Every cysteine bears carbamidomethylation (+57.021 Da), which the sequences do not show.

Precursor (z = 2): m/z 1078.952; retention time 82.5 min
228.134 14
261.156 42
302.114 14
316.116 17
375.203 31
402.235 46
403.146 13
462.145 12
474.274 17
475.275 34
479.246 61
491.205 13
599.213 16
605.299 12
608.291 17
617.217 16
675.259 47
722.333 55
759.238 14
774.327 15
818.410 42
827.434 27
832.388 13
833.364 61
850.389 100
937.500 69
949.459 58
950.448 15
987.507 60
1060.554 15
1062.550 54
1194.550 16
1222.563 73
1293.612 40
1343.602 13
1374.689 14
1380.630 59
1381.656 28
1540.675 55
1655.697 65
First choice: EGQ(deam)WDCSACLVQNEGSSTK [firm]
Mods: deamidation on Q3; Elemental formula: C86H133N25O36S2; Explained intensity: 59%; Backbone bonds with an ion: 12 of 18; Source protein: E3 SUMO-protein ligase RanBP2 (RANBP2, P49792)
What each peak is:
int VQ 228.134
int WD 302.114
b3 316.116
int WDC 462.145
y5 479.246
b5-H2O 599.213
y6 608.291
b5 617.217
y7 722.333
b6-H2O 759.238
y8-H2O 832.388
y8-NH3 833.364
y8 850.389
y9 949.459
y10 1062.550
y11 1222.563
y12 1293.612
y13 1380.630
y14 1540.675
y15 1655.697

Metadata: The sample was prepared from Homo sapiens. Experimental condition: run type: fraction series; material: cell lysate tryptic digest; method: 2D SCX-RP UHPLC-MS/MS, long gradients; fraction: SCX 10 mM salt step. Cleavage enzyme: trypsin. For these spectra the fragmentation method was HCD.